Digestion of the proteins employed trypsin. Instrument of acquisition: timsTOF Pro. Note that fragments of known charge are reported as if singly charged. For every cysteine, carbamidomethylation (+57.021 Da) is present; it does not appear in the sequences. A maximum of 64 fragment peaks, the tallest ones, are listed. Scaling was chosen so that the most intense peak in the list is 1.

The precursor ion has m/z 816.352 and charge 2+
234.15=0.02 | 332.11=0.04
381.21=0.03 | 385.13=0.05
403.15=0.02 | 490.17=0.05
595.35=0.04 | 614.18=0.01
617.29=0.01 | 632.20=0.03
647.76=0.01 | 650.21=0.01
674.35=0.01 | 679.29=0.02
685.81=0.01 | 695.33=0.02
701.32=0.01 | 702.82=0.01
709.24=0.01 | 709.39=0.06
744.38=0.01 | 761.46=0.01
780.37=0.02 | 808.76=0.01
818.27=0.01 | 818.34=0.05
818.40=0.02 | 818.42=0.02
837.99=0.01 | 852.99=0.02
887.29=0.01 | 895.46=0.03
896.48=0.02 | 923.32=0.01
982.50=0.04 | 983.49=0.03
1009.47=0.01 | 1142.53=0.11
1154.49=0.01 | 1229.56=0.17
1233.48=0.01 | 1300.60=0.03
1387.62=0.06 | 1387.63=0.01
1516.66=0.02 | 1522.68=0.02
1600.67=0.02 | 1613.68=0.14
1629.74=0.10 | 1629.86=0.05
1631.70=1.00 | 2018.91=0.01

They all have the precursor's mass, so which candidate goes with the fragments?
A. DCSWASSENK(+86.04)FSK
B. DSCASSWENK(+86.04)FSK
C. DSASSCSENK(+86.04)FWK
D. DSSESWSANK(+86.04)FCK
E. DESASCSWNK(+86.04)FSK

E: DESASCSWNK(+86.04)FSK. How many b and y ions match? 6 for A, 6 for B, 1 for C, 1 for D and 16 for E.

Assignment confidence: very likely
Ion assignments:
- 234.15: y(2)
- 332.11: b(3)
- 381.21: y(3)
- 385.13: b(4)-H2O
- 403.15: b(4)
- 490.17: b(5)
- 595.35: y(4)
- 632.20: b(6)-H2O
- 650.21: b(6)
- 685.81: y(11)-NH3 2+
- 709.39: y(5)
- 895.46: y(6)
- 923.32: b(8)
- 982.50: y(7)
- 1142.53: y(8)
- 1229.56: y(9)
- 1233.48: b(10)-H2O
- 1300.60: y(10)
- 1387.63: y(11)
- 1516.66: y(12)
- 1631.70: precursor